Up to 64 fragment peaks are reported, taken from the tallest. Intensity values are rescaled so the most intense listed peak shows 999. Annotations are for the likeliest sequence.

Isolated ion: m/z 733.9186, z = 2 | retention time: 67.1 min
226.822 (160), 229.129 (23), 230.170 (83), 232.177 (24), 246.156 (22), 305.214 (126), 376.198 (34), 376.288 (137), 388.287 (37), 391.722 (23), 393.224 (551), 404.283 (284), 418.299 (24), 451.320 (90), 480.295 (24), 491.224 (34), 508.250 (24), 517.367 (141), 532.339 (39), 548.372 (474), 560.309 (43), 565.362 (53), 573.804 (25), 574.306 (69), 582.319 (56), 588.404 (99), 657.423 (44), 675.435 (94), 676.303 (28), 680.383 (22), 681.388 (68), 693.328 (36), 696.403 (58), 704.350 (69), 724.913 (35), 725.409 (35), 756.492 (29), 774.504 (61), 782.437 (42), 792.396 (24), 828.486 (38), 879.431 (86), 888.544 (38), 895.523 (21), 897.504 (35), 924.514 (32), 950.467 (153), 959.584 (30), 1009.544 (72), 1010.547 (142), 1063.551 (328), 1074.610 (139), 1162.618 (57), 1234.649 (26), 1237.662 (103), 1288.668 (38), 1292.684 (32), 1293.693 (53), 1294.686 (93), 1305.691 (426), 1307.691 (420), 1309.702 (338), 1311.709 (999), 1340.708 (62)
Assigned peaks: 246.16 y2, 393.22 y3, 508.25 y4, 693.33 y6, 792.40 y7, 879.43 y8, 950.47 y9, 1063.55 y10, 404.28 b1, 517.37 b2, 588.40 b3, 675.44 b4, 774.50 b5, 888.54 b6, 959.58 b7, 1074.61 b8, 229.13 y2-NH3, 376.20 y3-NH3, 491.22 y4-NH3, 676.30 y6-NH3, 657.42 b4-H2O, 756.49 b5-H2O, 376.29 a1, 724.91 p-H2O²⁺, 725.41 p-NH3²⁺, 305.21 whole tag
Peptide: [TMTpro]-VIASVNADFAR
Confidence: almost certain, 99%
Elemental formula: C59[13C]7H108N16[15N]2O19
Calculated monoisotopic mass: 1465.8214 Da
Error: +0.9 ppm
Bond coverage: 9 of 10
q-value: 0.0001
Stretches of unproven order: A10-R11
Probable second peptide in the scan: [TMTpro]-NYVTLDHMEVMNK[TMTpro] (3+, m/z 734.72): 451.32 y1, 565.36 y2, 582.32 b2, 681.39 b3, 696.40 y3, 782.44 b4, 895.52 b5, 924.51 y5, 1010.55 b6

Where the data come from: The protease here was trypsin. MS/MS acquired on Orbitrap Fusion Lumos.